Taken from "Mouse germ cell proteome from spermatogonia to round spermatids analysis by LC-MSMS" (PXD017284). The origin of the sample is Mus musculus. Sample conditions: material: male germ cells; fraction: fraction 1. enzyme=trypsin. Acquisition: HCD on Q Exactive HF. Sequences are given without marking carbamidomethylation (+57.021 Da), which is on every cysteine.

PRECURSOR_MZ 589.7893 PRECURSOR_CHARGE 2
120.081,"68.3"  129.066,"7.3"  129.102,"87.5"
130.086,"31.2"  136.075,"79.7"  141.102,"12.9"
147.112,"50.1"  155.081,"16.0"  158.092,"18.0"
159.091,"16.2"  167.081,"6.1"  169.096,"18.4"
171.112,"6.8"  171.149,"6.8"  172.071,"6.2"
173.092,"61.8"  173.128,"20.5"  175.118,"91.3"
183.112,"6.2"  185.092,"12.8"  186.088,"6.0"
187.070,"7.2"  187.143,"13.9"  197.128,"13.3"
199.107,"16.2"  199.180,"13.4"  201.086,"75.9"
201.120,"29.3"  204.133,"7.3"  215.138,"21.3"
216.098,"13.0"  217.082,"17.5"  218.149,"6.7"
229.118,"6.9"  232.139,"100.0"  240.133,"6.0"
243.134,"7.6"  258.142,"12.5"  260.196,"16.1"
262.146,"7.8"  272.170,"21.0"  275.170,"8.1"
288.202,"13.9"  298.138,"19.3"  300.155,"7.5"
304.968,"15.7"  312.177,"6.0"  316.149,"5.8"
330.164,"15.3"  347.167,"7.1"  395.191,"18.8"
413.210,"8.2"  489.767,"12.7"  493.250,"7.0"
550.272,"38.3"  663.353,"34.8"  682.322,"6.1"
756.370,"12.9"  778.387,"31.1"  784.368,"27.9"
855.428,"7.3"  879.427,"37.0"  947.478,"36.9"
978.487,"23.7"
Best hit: AEVTDIGFGNR
Posterior probability: 99%
Could also be: none close
Chemical formula: C50H79N15O18
Mass error: -7.4 ppm
Explained intensity: 35%
Protein: Tyrosine-protein phosphatase non-receptor type 12 (Ptpn12, P35831)
Residues: 750-760
Neutral mass: 1177.564 Da
Termini: one end was not made by the enzyme
What each peak is:
120.081,"68.3"(immonium F)  129.066,"7.3"(none)  129.102,"87.5"(none)
130.086,"31.2"(none)  136.075,"79.7"(none)  141.102,"12.9"(none)
147.112,"50.1"(none)  155.081,"16.0"(none)  158.092,"18.0"(y1-NH3)
159.091,"16.2"(none)  167.081,"6.1"(none)  169.096,"18.4"(none)
171.112,"6.8"(none)  171.149,"6.8"(none)  172.071,"6.2"(none)
173.092,"61.8"(a2)  173.128,"20.5"(none)  175.118,"91.3"(y1)
183.112,"6.2"(none)  185.092,"12.8"(none)  186.088,"6.0"(none)
187.070,"7.2"(none)  187.143,"13.9"(none)  197.128,"13.3"(none)
199.107,"16.2"(none)  199.180,"13.4"(none)  201.086,"75.9"(b2)
201.120,"29.3"(none)  204.133,"7.3"(none)  215.138,"21.3"(none)
216.098,"13.0"(none)  217.082,"17.5"(none)  218.149,"6.7"(none)
229.118,"6.9"(none)  232.139,"100.0"(none)  240.133,"6.0"(none)
243.134,"7.6"(none)  258.142,"12.5"(none)  260.196,"16.1"(none)
262.146,"7.8"(none)  272.170,"21.0"(none)  275.170,"8.1"(none)
288.202,"13.9"(none)  298.138,"19.3"(internal VTD-H2O)  300.155,"7.5"(b3)
304.968,"15.7"(none)  312.177,"6.0"(none)  316.149,"5.8"(internal VTD)
330.164,"15.3"(internal EVT)  347.167,"7.1"(none)  395.191,"18.8"(none)
413.210,"8.2"(none)  489.767,"12.7"(none)  493.250,"7.0"(y4)
550.272,"38.3"(y5)  663.353,"34.8"(y6)  682.322,"6.1"(none)
756.370,"12.9"(none)  778.387,"31.1"(y7)  784.368,"27.9"(none)
855.428,"7.3"(none)  879.427,"37.0"(y8)  947.478,"36.9"(none)
978.487,"23.7"(none)